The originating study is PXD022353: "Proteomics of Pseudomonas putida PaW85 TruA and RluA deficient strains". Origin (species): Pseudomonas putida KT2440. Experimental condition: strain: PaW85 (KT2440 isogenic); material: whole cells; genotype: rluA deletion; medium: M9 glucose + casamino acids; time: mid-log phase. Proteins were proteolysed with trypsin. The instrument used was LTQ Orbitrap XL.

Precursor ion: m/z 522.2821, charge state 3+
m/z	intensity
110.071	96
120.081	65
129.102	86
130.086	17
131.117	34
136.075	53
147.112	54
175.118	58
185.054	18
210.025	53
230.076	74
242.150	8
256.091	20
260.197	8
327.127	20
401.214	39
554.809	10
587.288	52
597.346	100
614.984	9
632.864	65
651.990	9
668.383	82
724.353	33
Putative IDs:
#1 DNAATRSEFLSLIK (prob. 90%)
Backbone bonds with an ion: 5 of 13 | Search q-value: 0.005 | Source protein: GTP cyclohydrolase 1 1 (folE1, Q88LV4) | Protein positions: 177-190 | Species: Pseudomonas putida
Interpreted peaks: y1 147.11 | y2 260.20 | y10 2+ 597.35 | y11 2+ 632.86 | y12 2+ 668.38 | b2 230.08 | y1-H2O 129.10 | y1-NH3 130.09 | imm. F 120.08